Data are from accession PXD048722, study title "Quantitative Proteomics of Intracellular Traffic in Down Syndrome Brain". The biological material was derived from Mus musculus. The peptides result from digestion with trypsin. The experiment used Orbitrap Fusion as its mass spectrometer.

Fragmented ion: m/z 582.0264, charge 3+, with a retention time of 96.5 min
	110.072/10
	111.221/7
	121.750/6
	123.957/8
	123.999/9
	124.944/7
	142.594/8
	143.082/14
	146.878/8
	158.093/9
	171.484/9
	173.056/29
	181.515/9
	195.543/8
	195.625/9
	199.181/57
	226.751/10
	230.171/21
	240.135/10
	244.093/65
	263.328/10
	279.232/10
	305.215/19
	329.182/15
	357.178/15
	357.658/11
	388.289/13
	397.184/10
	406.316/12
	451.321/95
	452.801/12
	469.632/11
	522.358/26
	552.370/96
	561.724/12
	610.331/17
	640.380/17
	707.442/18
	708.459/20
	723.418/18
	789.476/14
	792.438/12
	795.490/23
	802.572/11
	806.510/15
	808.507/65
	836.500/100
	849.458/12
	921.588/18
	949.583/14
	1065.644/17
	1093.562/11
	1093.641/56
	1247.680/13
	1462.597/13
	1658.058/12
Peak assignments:
ion	m/z
b8+	836.500
y2+	552.370
y1+	451.321
a8+	808.507
a2+	199.181
b11+	1093.641
y5+	795.490
y4+	708.459
whole tag	305.215
a9+	921.588
b6+	640.380
a11+	1065.644
b9+	949.583
Call: LIEGRAPVISGVTK(+304.21) - very high, 99%
Monoisotopic mass: 1743.0579 Da | Cleavages seen: 7 of 13 | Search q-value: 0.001 | Observed mass: 1743.057 Da